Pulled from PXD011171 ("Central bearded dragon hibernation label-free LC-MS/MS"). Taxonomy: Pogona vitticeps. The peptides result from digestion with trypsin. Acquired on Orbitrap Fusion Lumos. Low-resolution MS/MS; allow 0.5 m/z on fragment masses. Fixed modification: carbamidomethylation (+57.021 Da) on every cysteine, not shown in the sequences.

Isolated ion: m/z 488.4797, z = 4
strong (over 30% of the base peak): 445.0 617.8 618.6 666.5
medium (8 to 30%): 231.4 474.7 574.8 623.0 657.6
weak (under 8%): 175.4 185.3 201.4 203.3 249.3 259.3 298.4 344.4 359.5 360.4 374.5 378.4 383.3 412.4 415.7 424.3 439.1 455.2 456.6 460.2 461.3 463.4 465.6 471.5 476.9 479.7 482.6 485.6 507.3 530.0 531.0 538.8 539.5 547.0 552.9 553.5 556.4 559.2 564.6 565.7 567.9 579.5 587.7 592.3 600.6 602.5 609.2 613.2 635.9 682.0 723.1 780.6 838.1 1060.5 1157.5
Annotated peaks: 474.7 (y7^2), 538.8 (y8^2 +E), 574.8 (y9^2 +A), 617.8 (y10^2 +S), 666.5 (y11^2 +P), 445.0 (y11^3), 723.1 (y12^2 +L), 507.3 (b4), 657.6 (y11-H2O^2)
Proposed peptide: EFDDLPSAEQREACKR
Estimated confidence: 99%
Could also be: none
Error: -0.2 ppm
Backbone bonds with an ion: 6 of 15
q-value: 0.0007
Protein: Calcium-transporting ATPase (ATP2A1, A0ABM5GSL3)
Protein positions: 657-672
Protein's organism: Pogona vitticeps
Precursor neutral mass: 1949.890 Da